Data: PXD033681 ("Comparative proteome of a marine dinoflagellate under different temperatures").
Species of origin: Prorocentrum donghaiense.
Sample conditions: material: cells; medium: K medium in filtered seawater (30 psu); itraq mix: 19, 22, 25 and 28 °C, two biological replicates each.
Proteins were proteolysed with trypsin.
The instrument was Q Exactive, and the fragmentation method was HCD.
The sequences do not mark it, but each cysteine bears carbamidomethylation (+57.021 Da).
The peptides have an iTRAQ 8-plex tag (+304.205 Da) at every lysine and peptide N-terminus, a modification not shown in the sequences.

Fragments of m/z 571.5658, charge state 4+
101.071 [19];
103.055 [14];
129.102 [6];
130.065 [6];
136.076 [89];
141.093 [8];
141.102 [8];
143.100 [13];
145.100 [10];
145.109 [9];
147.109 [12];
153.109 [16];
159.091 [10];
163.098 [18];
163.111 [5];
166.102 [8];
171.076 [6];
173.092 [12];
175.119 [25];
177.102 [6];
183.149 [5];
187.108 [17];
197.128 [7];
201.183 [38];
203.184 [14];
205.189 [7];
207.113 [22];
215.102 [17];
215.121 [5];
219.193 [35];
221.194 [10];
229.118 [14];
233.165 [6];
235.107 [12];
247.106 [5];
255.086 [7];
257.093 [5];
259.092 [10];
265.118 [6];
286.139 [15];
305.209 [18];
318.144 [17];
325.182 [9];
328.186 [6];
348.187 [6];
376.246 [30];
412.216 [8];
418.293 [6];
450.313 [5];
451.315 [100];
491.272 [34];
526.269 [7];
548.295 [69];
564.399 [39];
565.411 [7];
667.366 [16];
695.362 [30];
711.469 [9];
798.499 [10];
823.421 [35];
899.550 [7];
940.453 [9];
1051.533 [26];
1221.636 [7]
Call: ADGFQIDVAYTSFLK
Confidence in the match: near certain, 99%
Competing matches: none
Theoretical neutral mass: 2282.2408 Da; Share of listed intensity explained: 62%; Backbone bonds with an ion: 12 of 14; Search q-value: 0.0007; From protein: phosphoglycerate mutase (2,3-diphosphoglycerate-dependent) (PCOR1329_LOCUS19983, A0ABN9REB1); Order not fixed by the main ion series: I6-D7, V8-A9
Matched peaks:
| m/z | ion |
|---|---|
| 101.07 | immonium Q |
| 136.08 | immonium Y |
| 187.11 | int. DV-CO |
| 207.11 | int. AY-CO |
| 215.10 | int. DV |
| 229.12 | int. ID |
| 235.11 | int. AY |
| 247.11 | int. YT-H2O |
| 265.12 | int. YT |
| 286.14 | int. DVA |
| 305.21 | intact tag |
| 328.19 | int. IDV |
| 348.19 | int. SFL |
| 376.25 | b(1) |
| 451.32 | y(1) |
| 491.27 | b(2) |
| 548.30 | b(3) |
| 564.40 | y(2) |
| 667.37 | a(4) |
| 695.36 | b(4) |
| 711.47 | y(3) |
| 798.50 | y(4) |
| 823.42 | b(5) |
| 899.55 | y(5) |
| 1051.53 | b(7) |
| 1221.64 | b(9) |